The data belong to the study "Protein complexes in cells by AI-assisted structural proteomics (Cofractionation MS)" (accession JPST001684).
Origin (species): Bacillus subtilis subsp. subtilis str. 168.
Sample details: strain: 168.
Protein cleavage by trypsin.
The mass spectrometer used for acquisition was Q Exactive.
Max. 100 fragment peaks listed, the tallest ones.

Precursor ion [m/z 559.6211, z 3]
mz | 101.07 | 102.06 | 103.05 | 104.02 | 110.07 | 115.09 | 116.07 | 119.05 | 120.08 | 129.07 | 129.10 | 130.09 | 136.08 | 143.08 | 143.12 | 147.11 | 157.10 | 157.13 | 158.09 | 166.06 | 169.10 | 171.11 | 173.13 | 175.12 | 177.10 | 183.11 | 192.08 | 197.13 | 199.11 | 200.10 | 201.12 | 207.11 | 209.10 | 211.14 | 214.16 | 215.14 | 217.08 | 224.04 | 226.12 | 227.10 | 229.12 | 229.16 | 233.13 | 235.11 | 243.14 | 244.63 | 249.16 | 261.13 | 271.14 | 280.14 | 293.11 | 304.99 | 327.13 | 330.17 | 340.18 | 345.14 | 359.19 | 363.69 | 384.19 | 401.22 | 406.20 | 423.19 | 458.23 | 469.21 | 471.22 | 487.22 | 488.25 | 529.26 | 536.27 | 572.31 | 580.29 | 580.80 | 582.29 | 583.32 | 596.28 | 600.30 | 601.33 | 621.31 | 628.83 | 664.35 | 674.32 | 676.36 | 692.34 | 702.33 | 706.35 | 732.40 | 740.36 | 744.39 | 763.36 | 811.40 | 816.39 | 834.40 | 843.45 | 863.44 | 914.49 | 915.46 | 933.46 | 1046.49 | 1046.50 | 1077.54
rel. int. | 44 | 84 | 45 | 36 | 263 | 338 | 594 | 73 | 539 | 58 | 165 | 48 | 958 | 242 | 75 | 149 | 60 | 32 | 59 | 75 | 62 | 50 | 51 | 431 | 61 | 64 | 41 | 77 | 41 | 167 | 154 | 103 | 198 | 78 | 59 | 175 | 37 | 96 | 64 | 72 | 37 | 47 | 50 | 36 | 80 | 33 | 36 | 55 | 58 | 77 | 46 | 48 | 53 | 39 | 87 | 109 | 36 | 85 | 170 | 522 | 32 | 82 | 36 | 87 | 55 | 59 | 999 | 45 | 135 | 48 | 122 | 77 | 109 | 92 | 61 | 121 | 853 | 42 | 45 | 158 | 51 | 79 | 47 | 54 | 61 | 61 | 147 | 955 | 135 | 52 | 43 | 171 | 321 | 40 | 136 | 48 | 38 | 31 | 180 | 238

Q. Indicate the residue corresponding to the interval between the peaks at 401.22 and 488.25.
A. Difference 87.03, in line with serine (S) (residue mass 87.03).

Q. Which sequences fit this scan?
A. AAGATDIYAVE(me)LSPER
P(correct): 0.90

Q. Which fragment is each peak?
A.
internal AG-CO	101.07
immonium E	102.06
a2	115.09
internal AG	129.07
immonium Y	136.08
b2	143.08
internal AV-CO	143.12
y1-NH3	158.09
internal AV	171.11
internal LS-CO	173.13
y1	175.12
internal LS-H2O	183.11
internal PE-CO	199.11
b3	200.10
internal LS	201.12
internal VE(me)-CO	215.14
internal TD	217.08
internal PE	227.10
internal DI	229.12
internal VE(me)	243.14
y4++	244.63
b4	271.14
internal TDI	330.17
internal GATD	345.14
y6-H2O++	363.69
y3-NH3	384.19
y3	401.22
b6-H2O	469.21
y4-NH3	471.22
b6	487.22
y4	488.25
a7	572.31
b7-H2O	582.29
y5-H2O	583.32
b7	600.30
y5	601.33
y6	744.39
b8	763.36
b9-H2O	816.39
b9	834.40
y7	843.45
y8	914.49
b10-H2O	915.46
b10	933.46